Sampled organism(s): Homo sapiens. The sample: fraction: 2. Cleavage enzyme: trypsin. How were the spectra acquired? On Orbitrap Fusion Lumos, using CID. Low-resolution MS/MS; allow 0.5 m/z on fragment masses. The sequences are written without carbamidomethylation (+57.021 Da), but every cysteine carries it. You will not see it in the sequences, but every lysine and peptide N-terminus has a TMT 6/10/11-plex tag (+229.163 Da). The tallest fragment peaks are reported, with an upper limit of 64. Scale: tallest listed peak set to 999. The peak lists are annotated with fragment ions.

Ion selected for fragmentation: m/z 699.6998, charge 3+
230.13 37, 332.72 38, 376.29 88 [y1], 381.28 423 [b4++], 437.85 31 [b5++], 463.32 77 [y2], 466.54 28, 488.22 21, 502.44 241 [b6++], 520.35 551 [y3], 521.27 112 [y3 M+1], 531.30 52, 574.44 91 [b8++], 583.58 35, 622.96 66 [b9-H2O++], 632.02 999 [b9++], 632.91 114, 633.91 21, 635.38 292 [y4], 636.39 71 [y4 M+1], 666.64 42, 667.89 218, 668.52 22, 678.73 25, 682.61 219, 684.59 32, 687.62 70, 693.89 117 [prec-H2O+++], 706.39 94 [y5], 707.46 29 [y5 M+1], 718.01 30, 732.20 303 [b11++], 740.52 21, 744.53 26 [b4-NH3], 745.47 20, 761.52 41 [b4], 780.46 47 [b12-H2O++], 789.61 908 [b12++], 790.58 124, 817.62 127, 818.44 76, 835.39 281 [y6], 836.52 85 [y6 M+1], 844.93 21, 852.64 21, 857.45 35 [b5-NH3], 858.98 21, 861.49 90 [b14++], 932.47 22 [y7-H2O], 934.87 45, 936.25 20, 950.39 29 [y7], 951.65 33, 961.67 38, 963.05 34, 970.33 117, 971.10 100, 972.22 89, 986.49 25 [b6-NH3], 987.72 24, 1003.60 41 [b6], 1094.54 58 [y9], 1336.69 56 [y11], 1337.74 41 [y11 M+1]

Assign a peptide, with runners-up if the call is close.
{"LRFDIEGSDEADGSK": "secure"}

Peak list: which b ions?
b4, b5, b6, b8, b9, b11, b12 and b14.

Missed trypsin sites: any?
It contains 1, located after R2.

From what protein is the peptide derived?
Retinoblastoma-associated protein (RB1, P06400), residues 875 to 889.

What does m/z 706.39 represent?
What appears at m/z 706.39 is y5, namely the last 5 residues (ADGSK), charge 1+.